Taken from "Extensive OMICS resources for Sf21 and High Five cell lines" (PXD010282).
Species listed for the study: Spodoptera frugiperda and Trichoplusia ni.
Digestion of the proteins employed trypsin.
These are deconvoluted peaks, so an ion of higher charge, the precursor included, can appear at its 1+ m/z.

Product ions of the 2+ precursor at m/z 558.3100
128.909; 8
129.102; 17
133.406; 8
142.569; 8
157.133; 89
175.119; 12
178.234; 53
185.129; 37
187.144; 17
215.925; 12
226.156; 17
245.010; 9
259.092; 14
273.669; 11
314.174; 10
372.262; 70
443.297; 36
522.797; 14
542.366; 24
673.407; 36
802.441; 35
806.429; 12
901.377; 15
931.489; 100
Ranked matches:
1. ALEEMVAPKK - near certain, 99%
Mods: none | Theoretical neutral mass: 1114.6056 Da | Error: -0.2 ppm | Explained intensity: 75%
Fragment annotation:
- y1-H2O+, 129.102
- a2+, 157.133
- b2+, 185.129
- internal PK, 226.156
- internal EE, 259.092
- b3+, 314.174
- y3+, 372.262
- y4+, 443.297
- y9++, 522.797
- y5+, 542.366
- y6+, 673.407
- y7+, 802.441
- y8+, 931.489